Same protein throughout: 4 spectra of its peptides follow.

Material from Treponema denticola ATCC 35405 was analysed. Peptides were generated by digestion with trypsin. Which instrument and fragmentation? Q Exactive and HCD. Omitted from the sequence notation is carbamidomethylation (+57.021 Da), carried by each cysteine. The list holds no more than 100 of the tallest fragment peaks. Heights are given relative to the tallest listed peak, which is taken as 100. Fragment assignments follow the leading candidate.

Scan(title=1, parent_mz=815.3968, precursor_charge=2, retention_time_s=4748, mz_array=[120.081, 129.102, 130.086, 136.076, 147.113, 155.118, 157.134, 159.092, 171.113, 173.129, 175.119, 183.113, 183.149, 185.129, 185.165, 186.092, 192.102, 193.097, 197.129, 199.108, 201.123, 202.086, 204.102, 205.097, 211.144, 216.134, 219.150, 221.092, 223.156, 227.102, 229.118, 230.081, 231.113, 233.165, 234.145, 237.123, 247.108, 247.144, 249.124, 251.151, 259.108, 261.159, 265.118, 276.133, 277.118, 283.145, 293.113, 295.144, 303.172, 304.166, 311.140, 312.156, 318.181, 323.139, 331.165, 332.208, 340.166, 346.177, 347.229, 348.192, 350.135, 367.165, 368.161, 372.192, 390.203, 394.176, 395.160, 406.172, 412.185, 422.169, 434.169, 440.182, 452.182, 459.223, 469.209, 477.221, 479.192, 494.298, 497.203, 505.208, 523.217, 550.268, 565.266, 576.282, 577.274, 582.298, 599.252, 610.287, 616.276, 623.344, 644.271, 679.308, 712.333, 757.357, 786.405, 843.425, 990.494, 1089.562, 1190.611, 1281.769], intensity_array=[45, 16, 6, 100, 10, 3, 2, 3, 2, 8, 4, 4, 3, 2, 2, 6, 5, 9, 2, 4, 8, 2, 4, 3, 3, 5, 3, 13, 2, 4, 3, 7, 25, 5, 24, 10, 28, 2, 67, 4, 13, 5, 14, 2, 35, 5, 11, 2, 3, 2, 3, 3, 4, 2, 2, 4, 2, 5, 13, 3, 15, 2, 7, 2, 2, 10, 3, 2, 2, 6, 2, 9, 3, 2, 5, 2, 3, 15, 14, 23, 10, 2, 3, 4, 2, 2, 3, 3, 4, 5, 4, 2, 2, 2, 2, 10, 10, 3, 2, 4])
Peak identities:
  147.113 y1 +K
  234.145 y2 +S
  347.229 y3 +L
  494.298 y4 +F
  623.344 y5 +E
  786.405 y6 +Y
  843.425 y7 +G
  990.494 y8 +F
  1089.562 y9 +V
  1190.611 y10 +T
  277.118 b2 +EF
  440.182 b3 +Y
  129.102 y1-H2O
  130.086 y1-NH3
  216.134 y2-H2O
  259.108 b2-H2O
  422.169 b3-H2O
  523.217 b4-H2O
  249.124 a2
  412.185 a3
  173.129 int. TV-CO
  183.113 int. TV-H2O
  193.097 int. GY-CO
  201.123 int. TV
  205.097 int. FG
  219.150 int. VF-CO
  221.092 int. GY
  233.165 int. FL-CO
  237.123 int. YT-CO
  247.108 int. YT-H2O
  247.144 int. VF
  261.159 int. FL
  265.118 int. YT
  283.145 int. FY-CO
  293.113 int. YE
  304.166 int. VFG
  311.140 int. FY
  348.192 int. TVF
  350.135 int. GYE
  368.161 int. FGY
  372.192 int. EFL-H2O
  390.203 int. EFL
  497.203 int. FGYE
  120.081 Imm-F
  136.076 Imm-Y
Peptide: EFYTVFGYEFLSK
ID confidence: 0.99
Alternative assignments: nothing close

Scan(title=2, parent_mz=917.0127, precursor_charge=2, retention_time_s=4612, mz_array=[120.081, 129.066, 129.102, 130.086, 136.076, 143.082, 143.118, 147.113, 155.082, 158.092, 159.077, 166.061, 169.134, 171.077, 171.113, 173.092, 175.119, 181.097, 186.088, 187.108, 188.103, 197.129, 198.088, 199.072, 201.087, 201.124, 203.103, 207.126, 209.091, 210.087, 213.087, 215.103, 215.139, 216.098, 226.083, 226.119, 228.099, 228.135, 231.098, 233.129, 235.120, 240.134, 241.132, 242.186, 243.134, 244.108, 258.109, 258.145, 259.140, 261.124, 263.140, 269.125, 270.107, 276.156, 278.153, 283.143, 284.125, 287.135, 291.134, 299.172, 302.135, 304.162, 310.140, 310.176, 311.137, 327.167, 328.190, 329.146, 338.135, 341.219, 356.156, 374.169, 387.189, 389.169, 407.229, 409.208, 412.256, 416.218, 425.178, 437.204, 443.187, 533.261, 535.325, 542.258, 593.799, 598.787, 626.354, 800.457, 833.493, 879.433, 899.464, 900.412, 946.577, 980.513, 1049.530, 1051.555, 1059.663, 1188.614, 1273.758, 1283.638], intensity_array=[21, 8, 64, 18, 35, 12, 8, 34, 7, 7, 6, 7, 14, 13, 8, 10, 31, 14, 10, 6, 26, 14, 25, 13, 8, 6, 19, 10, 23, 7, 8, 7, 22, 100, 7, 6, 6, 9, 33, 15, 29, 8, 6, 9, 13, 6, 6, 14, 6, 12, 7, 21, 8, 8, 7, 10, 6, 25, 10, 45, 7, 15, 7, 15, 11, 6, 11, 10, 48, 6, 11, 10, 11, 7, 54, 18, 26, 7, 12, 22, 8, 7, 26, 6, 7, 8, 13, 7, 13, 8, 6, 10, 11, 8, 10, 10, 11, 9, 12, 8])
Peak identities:
  147.113 y1 +K
  310.176 y2 +Y
  407.229 y3 +P
  535.325 y4 +K
  833.493 y7 +NAL
  946.577 y8 +I
  1059.663 y9 +L
  1273.758 y11 +DV
  216.098 b2 +NT
  287.135 b3 +A
  374.169 b4 +S
  129.102 y1-H2O
  130.086 y1-NH3
  800.457 y15-H2O(2+)
  198.088 b2-H2O
  199.072 b2-NH3
  269.125 b3-H2O
  270.107 b3-NH3
  356.156 b4-H2O
  443.187 b5-H2O
  542.258 b6-H2O
  188.103 a2
  259.140 a3
  284.125 int. SVD-H2O
  299.172 int. INA
  302.135 int. SVD
  328.190 int. DVL
  341.219 int. LIN
  389.169 int. SSVD
  412.256 int. LINA
  136.076 Imm-Y
Peptide: NTASSVDVLINALKPYK
ID confidence: 0.99
Alternative assignments: nothing close

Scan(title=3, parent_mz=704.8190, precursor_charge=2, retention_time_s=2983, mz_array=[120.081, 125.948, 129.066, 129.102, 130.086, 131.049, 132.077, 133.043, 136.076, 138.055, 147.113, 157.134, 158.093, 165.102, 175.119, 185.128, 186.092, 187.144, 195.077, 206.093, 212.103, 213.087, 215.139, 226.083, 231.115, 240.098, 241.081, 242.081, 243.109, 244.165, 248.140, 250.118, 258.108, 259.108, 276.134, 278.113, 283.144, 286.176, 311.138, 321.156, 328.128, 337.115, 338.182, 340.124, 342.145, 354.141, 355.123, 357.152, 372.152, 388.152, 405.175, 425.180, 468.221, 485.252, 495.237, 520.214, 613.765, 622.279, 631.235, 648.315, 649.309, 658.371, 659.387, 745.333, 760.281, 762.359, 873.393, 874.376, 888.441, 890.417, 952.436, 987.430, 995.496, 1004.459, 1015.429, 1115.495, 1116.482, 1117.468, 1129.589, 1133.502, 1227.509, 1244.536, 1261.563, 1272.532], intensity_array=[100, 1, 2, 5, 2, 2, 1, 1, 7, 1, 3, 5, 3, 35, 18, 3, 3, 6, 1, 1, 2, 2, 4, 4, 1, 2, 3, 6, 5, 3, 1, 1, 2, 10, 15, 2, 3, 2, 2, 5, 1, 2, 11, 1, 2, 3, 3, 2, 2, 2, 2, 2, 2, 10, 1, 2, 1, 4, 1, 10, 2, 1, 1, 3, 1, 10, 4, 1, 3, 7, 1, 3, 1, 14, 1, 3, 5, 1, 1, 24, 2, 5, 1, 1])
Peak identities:
  175.119 y1 +R
  338.182 y2 +Y
  485.252 y3 +F
  648.315 y4 +Y
  762.359 y5 +N
  890.417 y6 +Q
  1004.459 y7 +N
  1133.502 y8 +E
  1261.563 y9 +Q
  276.134 b2 +FQ
  405.175 b3 +E
  158.093 y1-NH3
  321.156 y2-NH3
  468.221 y3-NH3
  745.333 y5-NH3
  873.393 y6-NH3
  987.430 y7-NH3
  1115.495 y8-H2O
  1116.482 y8-NH3
  1244.536 y9-NH3
  622.279 y9-H2O(2+)
  259.108 b2-NH3
  388.152 b3-NH3
  248.140 a2
  240.098 int. QE-H2O
  243.109 int. NQ
  250.118 int. NY-CO
  258.108 int. QE
  278.113 int. NY
  283.144 int. YF-CO
  311.138 int. YF
  354.141 int. QEN-H2O
  357.152 int. NQN
  372.152 int. QEN
  425.180 int. NYF
  520.214 int. NQNY
  120.081 Imm-F
  136.076 Imm-Y
Peptide: FQENQNYFYR
ID confidence: 0.99
Alternative assignments: nothing close

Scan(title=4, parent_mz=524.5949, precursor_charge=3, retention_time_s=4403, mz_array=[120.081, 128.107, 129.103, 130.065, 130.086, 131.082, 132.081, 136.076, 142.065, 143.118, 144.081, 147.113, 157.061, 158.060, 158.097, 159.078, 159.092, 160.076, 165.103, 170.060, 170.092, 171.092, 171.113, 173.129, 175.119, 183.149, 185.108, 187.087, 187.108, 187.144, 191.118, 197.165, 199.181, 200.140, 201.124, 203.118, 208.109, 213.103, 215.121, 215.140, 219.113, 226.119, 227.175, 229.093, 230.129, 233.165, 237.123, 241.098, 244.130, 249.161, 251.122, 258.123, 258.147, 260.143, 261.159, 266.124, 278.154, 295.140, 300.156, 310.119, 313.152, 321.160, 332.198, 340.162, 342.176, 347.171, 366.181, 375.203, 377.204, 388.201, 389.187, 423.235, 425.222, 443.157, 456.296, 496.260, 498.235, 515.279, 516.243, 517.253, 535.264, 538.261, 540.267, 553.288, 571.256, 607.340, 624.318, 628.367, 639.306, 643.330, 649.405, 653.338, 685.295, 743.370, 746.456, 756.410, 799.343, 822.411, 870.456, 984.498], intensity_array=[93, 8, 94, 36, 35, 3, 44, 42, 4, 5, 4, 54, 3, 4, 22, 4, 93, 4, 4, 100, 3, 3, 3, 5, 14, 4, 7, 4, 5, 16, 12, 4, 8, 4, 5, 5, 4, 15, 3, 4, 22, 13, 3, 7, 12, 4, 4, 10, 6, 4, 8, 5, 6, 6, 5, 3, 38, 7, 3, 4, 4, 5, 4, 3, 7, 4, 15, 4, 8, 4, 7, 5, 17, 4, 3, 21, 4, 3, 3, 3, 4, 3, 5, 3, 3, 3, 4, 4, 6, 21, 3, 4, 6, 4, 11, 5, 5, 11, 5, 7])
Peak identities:
  147.113 y1 +K
  278.154 y2 +M
  425.222 y3 +F
  496.260 y4 +A
  643.330 y5 +F
  756.410 y6 +L
  870.456 y7 +N
  984.498 y8 +N
  258.123 b2 +WA
  129.103 y1-H2O
  130.086 y1-NH3
  260.143 y2-H2O
  571.256 b5-NH3
  685.295 b6-NH3
  799.343 b7-NH3
  639.306 b11-NH3(2+)
  230.129 a2
  332.198 int. LFA
  342.176 int. NNL
  366.181 int. FAF
  375.203 int. NLF
  120.081 Imm-F
  159.092 Imm-W
Peptide: WASDKNNLFAFMK
ID confidence: 0.99
Alternative assignments: nothing close

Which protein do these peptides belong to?
Lipoprotein, putative (TDE_2540, Q73JX3).

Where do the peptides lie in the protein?
FQENQNYFYR (168-177), EFYTVFGYEFLSK (217-229), WASDKNNLFAFMK (545-557), NTASSVDVLINALKPYK (759-775).

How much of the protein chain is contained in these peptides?
53 out of 928 residues (6%).